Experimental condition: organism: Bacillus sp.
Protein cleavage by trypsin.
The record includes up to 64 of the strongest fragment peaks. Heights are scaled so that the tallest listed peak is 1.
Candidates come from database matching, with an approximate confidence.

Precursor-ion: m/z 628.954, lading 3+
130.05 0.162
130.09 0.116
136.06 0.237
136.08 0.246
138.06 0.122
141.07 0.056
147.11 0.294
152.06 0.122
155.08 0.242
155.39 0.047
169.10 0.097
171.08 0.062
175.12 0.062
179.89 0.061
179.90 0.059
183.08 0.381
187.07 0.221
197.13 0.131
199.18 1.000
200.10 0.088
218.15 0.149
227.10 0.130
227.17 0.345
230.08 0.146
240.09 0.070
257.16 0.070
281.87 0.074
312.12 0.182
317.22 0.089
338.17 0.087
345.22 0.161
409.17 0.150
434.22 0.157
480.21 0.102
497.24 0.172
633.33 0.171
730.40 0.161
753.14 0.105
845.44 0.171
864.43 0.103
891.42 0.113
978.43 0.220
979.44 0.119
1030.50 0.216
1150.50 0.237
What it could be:
  (pyro)-QAEPAAQEVSEEAQSEAK | secure
Modifications: cyclisation to pyroglutamate on the N-terminus; Chemical formula: C77H121N21O34; Calculated mass: 1883.8385 Da; Matched intensity: 33%; Bonds covered: 10 of 17; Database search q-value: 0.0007; Order taken from the database: Q1-A2, A6-V9, A13-Q14, S15-E16
Fragment assignments: 130.09 [y1-NH3]; 147.11 [y1]; 155.08 [a2]; 183.08 [b2]; 218.15 [y2]; 312.12 [b3]; 409.17 [b4]; 434.22 [y4]; 480.21 [b5]; 497.24 [internal-PAAQE]; 633.33 [y6]; 891.42 [y8]; 978.43 [y9]